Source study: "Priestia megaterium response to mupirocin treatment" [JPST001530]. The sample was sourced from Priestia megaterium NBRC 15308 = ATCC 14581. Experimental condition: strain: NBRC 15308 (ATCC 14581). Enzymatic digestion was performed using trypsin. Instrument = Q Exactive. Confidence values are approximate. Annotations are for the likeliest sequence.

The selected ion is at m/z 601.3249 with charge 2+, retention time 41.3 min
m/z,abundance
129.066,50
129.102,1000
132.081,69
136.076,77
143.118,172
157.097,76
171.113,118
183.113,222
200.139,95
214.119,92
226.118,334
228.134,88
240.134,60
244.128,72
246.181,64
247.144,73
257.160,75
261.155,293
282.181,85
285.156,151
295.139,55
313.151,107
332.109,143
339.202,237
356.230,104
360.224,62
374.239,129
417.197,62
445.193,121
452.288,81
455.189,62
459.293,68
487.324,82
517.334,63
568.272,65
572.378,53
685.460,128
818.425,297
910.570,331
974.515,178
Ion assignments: y2 at 261.155, y3 at 374.239, y4 at 487.324, y7 at 818.425, y9 at 974.515, b2 at 129.066, b3 at 228.134, b4 at 285.156, y1-H2O at 129.102, y2-NH3 at 244.128, y3-H2O at 356.230, a3 at 200.139, a4 at 257.160, int(GVG) at 214.119, int(SED) at 332.109, int(SEDI) at 445.193
Top candidate: AGVGVSEDIINK, 0.99
Chemical formula: C51H88N14O19
Calculated monoisotopic mass: 1200.6350 Da
Precursor error: +0.2 ppm
Cleavages seen: 7 of 11
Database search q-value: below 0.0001
Source protein: Glycosyl transferases group 1 family protein (BG04_3406, A0A0B6AVE4)
Taxon: Priestia megaterium
Observed mass: 1200.635 Da
Stretches of unproven order: A1-G2, S6-D8, N11-K12